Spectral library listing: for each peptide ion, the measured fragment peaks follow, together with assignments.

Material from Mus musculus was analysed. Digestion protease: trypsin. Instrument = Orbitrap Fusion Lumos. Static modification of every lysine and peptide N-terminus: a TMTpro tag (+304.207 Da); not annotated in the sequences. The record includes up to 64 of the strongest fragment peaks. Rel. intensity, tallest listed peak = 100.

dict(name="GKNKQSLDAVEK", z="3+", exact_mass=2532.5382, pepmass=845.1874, productMz=[175.12,178.31,179.17,230.17,232.18,305.21,321.21,362.24,376.25,388.29,392.25,446.24,451.32,467.31,475.32,552.37,562.35,580.36,619.41,623.41,679.43,722.35,750.47,751.40,764.49,787.40,796.42,827.29,830.16,865.49,908.58,955.35,968.46,1042.62,1065.61,1068.44,1128.88,1187.21,1222.53,1307.80,1464.82,1468.94,1469.84,1529.65,1529.84,1530.82,1532.66,1534.67,1555.96,1556.98,1623.94,1625.96,1669.07,1784.08,1855.12,1924.08,1929.12,1955.18,2230.32,2302.36,2356.38,2361.41,2374.41,2516.52], RelativeIntensity=[10,7,12,76,26,66,14,8,9,26,14,15,80,9,7,25,11,38,8,19,17,13,60,9,7,12,9,26,8,17,12,21,10,24,15,11,8,31,8,7,14,13,10,9,8,11,11,15,8,11,20,40,7,36,22,8,8,10,16,11,12,13,100,9], assignment=["","","","","","whole tag","","b1","","","","","y1","","","","y2-H2O","y2","","","y3","","y4","","","","","","","y5","b3","","","","y7","","","","","","","b5","","","","","","","b6","","","y9","b7","b8","b9","","","","","","","","",""])
How sure: high

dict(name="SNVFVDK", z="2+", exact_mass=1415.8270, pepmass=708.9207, productMz=[173.15,178.17,214.12,230.17,232.18,248.19,301.15,305.21,319.19,361.19,362.24,364.25,374.23,388.29,392.25,409.27,411.23,450.32,451.32,478.29,488.28,506.29,549.32,566.35,577.36,583.32,587.35,604.36,605.36,652.35,655.36,665.41,724.43,734.41,752.42,806.38,812.48,822.47,823.50,851.49,865.45,870.47,911.55,948.51,952.49,966.52,983.54,984.53,1008.57,1024.52,1025.59,1094.60,1104.58,1106.59,1112.62,1169.65,1184.66,1187.67,1231.69,1237.68,1238.67,1255.69,1256.69,1398.82], RelativeIntensity=[4,2,2,45,7,3,1,31,3,3,2,6,2,15,31,3,2,2,100,6,4,53,2,62,39,2,1,2,75,3,2,45,14,1,75,2,58,3,8,54,1,3,14,2,2,73,3,11,2,2,14,2,2,3,17,3,4,22,3,2,8,37,80,11], assignment=["","","NV internal","","","","","whole tag","","NVF internal","","a1","","","b1","","","","y1","a2","b2-H2O","b2","y2-NH3","y2","a3","","b3-H2O","","b3","","","y3","a4","b4-H2O","b4","","y4","","a5","b5","","","y5","b6-H2O","","b6","","","y6-NH3","","y6","","","","","","","","","","","","",""])
How sure: high

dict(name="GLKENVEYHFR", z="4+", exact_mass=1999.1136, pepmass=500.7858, productMz=[110.07,136.08,175.12,194.65,226.08,230.17,280.13,285.13,301.13,303.14,305.16,305.21,321.21,322.19,362.23,371.24,388.29,412.16,424.21,430.17,433.27,440.32,442.22,447.32,451.32,453.81,459.24,461.30,465.21,469.32,472.96,475.32,483.22,492.34,492.75,504.31,504.84,518.33,527.85,605.28,616.00,622.31,632.37,676.40,733.34,746.40,751.35,761.33,846.51,850.42,860.40,907.62,964.46,1000.64,1036.66,1093.50,1122.71,1133.69,1150.70,1221.78,1249.77,1361.79,1378.81,1983.09], RelativeIntensity=[23,19,23,9,9,4,5,5,11,4,6,26,4,29,47,4,27,4,4,7,21,10,7,5,9,7,54,5,4,10,5,21,5,8,4,13,11,5,4,4,5,74,3,3,20,6,62,15,4,11,5,100,9,12,72,6,16,5,83,12,19,5,14,6], assignment=["H immonium","Y immonium","y1","","","","","HF internal","YH internal","y4-NH3^2","y2-NH3","whole tag","","y2","b1","","","EYH-H2O internal","","EYH internal","","","y3-NH3","a2","","","y3","","","","","b2","","","","","","","","y4-NH3","","y4","","KEN internal","y5-H2O","","y5","","","y6","","b3","y7","","b4","y8","a5","b5-NH3","b5","a6","b6","b7-NH3","b7",""])
How sure: high

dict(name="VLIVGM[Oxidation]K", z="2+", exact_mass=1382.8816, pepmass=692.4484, productMz=[110.07,120.08,172.17,173.15,175.12,179.17,214.15,222.16,230.17,232.18,248.19,305.21,323.22,348.22,370.24,376.29,388.26,388.29,390.30,404.28,406.26,418.30,442.28,443.26,445.29,446.27,450.32,451.32,461.30,463.30,491.35,517.37,564.40,574.39,591.38,611.88,630.45,655.38,657.42,674.38,674.45,684.93,690.44,701.52,729.52,754.44,763.41,786.54,803.53,877.00,891.47,902.56,916.61,957.55,963.55,980.62,1090.73,1119.69,1158.75,1159.74,1222.75,1223.74,1226.75,1319.88], RelativeIntensity=[2,1,6,2,1,2,3,1,24,4,2,19,13,4,2,6,2,8,1,11,2,2,1,1,3,6,1,100,2,2,1,12,13,3,8,1,10,2,2,1,61,2,6,2,5,2,2,2,3,1,2,2,4,2,1,2,1,2,3,10,1,4,1,23], assignment=["","","","","","","","","","","","whole tag","","","","a1","","","","b1","","","","","","","","y1","","","","b2","","","y3-CH4SO","","b3","y3","","","","","y4-CH4SO","a4","b4","y4","","b5","y5-CH4SO","","","","y6-CH4SO","","","y6","","","","","","","",""])
How sure: high

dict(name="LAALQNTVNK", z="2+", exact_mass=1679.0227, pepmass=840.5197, productMz=[149.08,150.38,165.87,171.12,175.12,190.89,200.75,226.08,230.17,233.18,269.61,279.99,305.21,317.18,321.21,326.15,328.26,328.89,334.86,337.45,364.35,388.29,390.30,418.30,434.26,437.12,451.32,465.30,469.91,489.34,560.37,565.36,585.16,623.39,642.43,646.31,647.61,664.43,673.46,711.31,720.88,765.49,801.52,805.27,819.53,823.28,832.01,893.47,917.68,970.53,1008.59,1017.61,1023.64,1025.60,1121.67,1238.80,1247.59,1251.65,1502.89,1519.89,1520.49,1520.70,1523.71,1616.90], RelativeIntensity=[11,11,13,12,22,12,12,15,45,29,13,13,57,39,20,12,13,14,16,13,13,20,35,100,23,13,69,21,13,52,56,29,14,23,14,12,15,18,28,23,14,15,21,25,15,79,20,16,14,17,19,20,17,14,20,17,25,18,22,32,17,64,55,13], assignment=["","","","","","","","","","","","","whole tag","","","","","","","","","","a1","b1","","","y1","","","b2","b3","y2","","","","","","y3","b4","","","y4","b5","","","","","","","","","","","","","","","","","","","","",""])
How sure: high